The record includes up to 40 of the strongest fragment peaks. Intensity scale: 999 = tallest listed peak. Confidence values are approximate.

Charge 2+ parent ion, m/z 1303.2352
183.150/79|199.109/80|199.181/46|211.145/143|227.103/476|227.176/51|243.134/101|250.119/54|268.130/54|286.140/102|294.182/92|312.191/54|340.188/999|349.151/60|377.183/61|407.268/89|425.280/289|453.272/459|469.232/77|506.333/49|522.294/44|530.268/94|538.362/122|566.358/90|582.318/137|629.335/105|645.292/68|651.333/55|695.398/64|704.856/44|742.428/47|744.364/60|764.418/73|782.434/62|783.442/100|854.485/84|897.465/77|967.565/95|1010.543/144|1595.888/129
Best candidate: IPELIESLDPSTMLVLANYVLFK (very likely)
Modifications: none
Molecular formula: C122H197N25O35S
Monoisotopic mass: 2604.4125 Da
Backbone bonds with an ion: 13 of 22
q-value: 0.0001
Source protein: Serpin family A member 3 (SERPINA3, H0WD53)
Identified fragments:
| m/z | ion |
|---|---|
| 183.150 | a2 |
| 199.109 | PE-CO internal |
| 199.181 | LI-CO internal |
| 211.145 | b2 |
| 227.103 | PE internal |
| 227.176 | LI internal |
| 243.134 | EL internal |
| 268.130 | PST-H2O internal |
| 286.140 | PST internal |
| 294.182 | y2 |
| 312.191 | a3 |
| 340.188 | b3 |
| 349.151 | ANY internal |
| 377.183 | NYV internal |
| 407.268 | y3 |
| 425.280 | a4 |
| 453.272 | b4 |
| 506.333 | y4 |
| 530.268 | PSTML internal |
| 538.362 | a5 |
| 566.358 | b5 |
| 582.318 | PELIE internal |
| 629.335 | PSTMLV internal |
| 695.398 | b6 |
| 764.418 | b7-H2O |
| 782.434 | b7 |
| 783.442 | y6 |
| 854.485 | y7 |
| 967.565 | y8 |
| 1010.543 | b9 |
| 1595.888 | y14 |

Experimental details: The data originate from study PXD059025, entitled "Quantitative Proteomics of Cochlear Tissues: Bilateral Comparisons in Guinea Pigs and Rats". The study covers Rattus norvegicus and Cavia porcellus. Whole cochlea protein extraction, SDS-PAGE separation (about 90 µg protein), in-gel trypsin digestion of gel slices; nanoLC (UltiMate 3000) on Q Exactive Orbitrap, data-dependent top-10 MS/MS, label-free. Recorded for this sample: run type: fraction series; material: cochlea (whole tissue); health: healthy; extract: SDS-PAGE in-gel trypsin digest; fraction: gel slice 4. Proteins were digested with trypsin. Data were collected with HCD fragmentation on Q Exactive.